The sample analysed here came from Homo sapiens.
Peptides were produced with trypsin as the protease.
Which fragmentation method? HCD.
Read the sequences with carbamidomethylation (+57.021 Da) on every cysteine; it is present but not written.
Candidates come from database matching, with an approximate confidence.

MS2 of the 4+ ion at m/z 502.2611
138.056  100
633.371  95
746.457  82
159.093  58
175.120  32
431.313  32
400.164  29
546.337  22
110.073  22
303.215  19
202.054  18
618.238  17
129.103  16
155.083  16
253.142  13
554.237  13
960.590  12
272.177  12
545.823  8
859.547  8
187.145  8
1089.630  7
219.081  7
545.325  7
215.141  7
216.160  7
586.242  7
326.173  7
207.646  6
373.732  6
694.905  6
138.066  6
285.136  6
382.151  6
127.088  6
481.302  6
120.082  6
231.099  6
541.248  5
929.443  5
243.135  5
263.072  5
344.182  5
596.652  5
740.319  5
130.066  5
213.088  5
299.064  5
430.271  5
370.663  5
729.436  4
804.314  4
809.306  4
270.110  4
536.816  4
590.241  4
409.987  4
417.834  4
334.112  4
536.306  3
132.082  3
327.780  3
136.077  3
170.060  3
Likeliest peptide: AM(+15.99)DFHWIETILSDKKR (confidence 99%)
Elemental formula: C90H140N24O26S | Precursor error: +3.1 ppm | Cleavages seen: 13 of 15 | From protein: CMP-N-acetylneuraminate-beta-galactosamide-alpha-2,3-sialyltransferase 4 (ST3GAL4, Q11206) | Position in protein: 194-209 | Protein's organism: Homo sapiens | Precursor neutral mass: 2005.015 Da | Stretches of unproven order: A1-M2, F4-H5
Peak assignments: {"175.120": "y1", "303.215": "y2", "431.313": "y3", "216.160": "y3++", "546.337": "y4", "633.371": "y5", "746.457": "y6", "373.732": "y6++", "859.547": "y7", "430.271": "y7++", "960.590": "y8", "1089.630": "y9", "545.325": "y9++", "694.905": "y11++", "596.652": "y14+++", "219.081": "b2", "334.112": "b3", "618.238": "b5", "804.314": "b6", "207.646": "y3-NH3++", "729.436": "y6-NH3", "536.306": "y9-H2O++", "536.816": "y9-NH3++", "155.083": "b2-CH4SO", "270.110": "b3-CH4SO", "554.237": "b5-CH4SO", "740.319": "b6-CH4SO", "590.241": "a5", "187.145": "TI-CO internal", "213.088": "ET-H2O internal", "215.141": "TI internal", "231.099": "ET internal", "243.135": "IE internal", "263.072": "M(+15.99)D internal", "285.136": "FH internal", "326.173": "IET-H2O internal", "344.182": "IET internal", "400.164": "DFH internal", "586.242": "DFHW internal", "110.073": "immonium H", "120.082": "immonium F", "159.093": "immonium W", "545.823": "y9++ M+1"}